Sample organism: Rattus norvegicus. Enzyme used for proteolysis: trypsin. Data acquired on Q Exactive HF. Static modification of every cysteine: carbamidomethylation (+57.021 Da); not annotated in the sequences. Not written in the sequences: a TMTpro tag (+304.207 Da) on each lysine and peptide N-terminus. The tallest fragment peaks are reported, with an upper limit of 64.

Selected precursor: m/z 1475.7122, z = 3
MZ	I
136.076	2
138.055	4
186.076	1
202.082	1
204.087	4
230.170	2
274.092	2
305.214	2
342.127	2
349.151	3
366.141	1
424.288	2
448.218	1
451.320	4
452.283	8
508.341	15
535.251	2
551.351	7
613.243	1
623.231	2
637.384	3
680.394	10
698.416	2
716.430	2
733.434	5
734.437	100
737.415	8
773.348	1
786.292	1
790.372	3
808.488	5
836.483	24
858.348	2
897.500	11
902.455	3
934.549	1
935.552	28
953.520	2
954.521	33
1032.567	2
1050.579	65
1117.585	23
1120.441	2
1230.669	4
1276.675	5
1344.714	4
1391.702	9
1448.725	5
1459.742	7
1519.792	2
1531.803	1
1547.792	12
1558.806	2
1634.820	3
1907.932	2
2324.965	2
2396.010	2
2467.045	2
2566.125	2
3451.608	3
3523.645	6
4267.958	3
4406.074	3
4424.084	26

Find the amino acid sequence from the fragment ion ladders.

The neutral mass calculated from the precursor m/z 1475.7122 and charge 3+ is 4424.115 Da.

The y ions, taken from the C-terminus, build up from water plus a proton (19.018):
y1 451.320: +432.302 = K(+304.21)
y2 508.341: +57.021 = G
y3 637.384: +129.043 = E
y4 734.437: +97.053 = P
y5 897.500: +163.063 = Y
y6 954.521: +57.021 = G
y7 1117.585: +163.064 = Y
y8 1230.669: +113.084 = L/I
y9 1344.714: +114.045 = N
y10 1459.742: +115.028 = D
y11 1558.806: +99.064 = V
MH+ minus the last y ion: 2866.32 = an unassigned stretch

b series, N-terminal residue first, counted from a proton (1.007):
b1 452.283: +451.276 = F with the terminal +304.21
b2 551.351: +99.068 = V
b3 680.394: +129.043 = E
b4 737.415: +57.021 = G
b5 836.483: +99.068 = V
b6 935.552: +99.069 = V
b7 1050.579: +115.027 = D
b9 1276.675: +226.096 = a gap that may be E + P (this step gives no order)
b10 1391.702: +115.027 = D
b11 1448.725: +57.023 = G
b12 1547.792: +99.067 = V
b13 1634.820: +87.028 = S
b? 1907.932: +273.112 = a gap that may be C(+57.02) + L/I, or S + W (this step gives no order)

From b 1907.932, y 1558.806 and the neutral mass: 959.39 = an unassigned stretch

Partial sequence: FVEGVVD{226.096}DGVS{273.112}{959.39}VDNLYGYPEGK. L stands for leucine or isoleucine, which have the same mass.

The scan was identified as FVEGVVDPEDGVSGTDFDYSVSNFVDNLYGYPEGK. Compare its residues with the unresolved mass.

PE weighs 226.095, for the gap of 226.096.
GTD weighs 273.096, for the gap of 273.112.
FDYSVSNF weighs 959.402, for the gap of 959.39.
Calculated mass 4424.115 Da; observed 4424.115 Da.

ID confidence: confident
Interpreted peaks: {"136.076": "imm(Y)", "202.082": "int(SN)", "305.214": "cleaved tag", "342.127": "int(DPE)", "349.151": "int(SNF)", "424.288": "a1+", "448.218": "int(VSNF)", "451.320": "y1+", "452.283": "b1+", "508.341": "y2+", "551.351": "b2+", "637.384": "y3+", "680.394": "b3+", "716.430": "y4-H2O+", "734.437": "y4+", "737.415": "b4+", "808.488": "a5+", "836.483": "b5+", "897.500": "y5+", "935.552": "b6+", "954.521": "y6+", "1032.567": "b7-H2O+", "1050.579": "b7+", "1117.585": "y7+", "1230.669": "y8+", "1276.675": "b9+", "1344.714": "y9+", "1391.702": "b10+", "1448.725": "b11+", "1459.742": "y10+", "1519.792": "a12+", "1547.792": "b12+", "1558.806": "y11+", "1634.820": "b13+", "1907.932": "b16+"}